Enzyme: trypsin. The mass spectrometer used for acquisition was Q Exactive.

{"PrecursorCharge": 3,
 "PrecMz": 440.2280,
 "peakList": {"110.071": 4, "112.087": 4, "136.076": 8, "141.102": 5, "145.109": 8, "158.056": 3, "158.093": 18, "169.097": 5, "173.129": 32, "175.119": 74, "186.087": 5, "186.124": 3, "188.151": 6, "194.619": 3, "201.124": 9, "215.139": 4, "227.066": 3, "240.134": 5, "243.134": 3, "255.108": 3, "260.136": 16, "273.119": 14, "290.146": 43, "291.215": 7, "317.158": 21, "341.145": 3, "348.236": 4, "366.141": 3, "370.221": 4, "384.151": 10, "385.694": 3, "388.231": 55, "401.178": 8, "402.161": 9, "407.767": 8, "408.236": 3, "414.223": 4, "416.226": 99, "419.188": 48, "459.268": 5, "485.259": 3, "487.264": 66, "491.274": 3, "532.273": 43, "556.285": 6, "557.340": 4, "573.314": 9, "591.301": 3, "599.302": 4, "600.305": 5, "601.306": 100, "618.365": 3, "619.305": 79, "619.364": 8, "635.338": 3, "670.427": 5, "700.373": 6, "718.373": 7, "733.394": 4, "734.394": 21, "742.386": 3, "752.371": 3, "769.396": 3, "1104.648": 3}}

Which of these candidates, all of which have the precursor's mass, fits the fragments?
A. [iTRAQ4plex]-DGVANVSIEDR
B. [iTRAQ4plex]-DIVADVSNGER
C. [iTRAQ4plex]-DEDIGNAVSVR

A

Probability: 99%
Marked peaks: 112.087 immonium R-NH3, 145.109 whole tag, 158.093 y1-NH3, 173.129 int. SI-CO, 175.119 y1, 186.087 int. AN, 201.124 int. SI, 215.139 int. IE-CO, 243.134 int. IE, 260.136 b1, 273.119 y2-NH3, 290.146 y2, 317.158 b2, 388.231 a3, 401.178 y3-H2O, 402.161 y3-NH3, 416.226 b3, 419.188 y3, 459.268 a4, 487.264 b4, 532.273 y4, 573.314 a5, 601.306 b5, 619.305 y5, 700.373 b6, 718.373 y6, 769.396 b7-H2O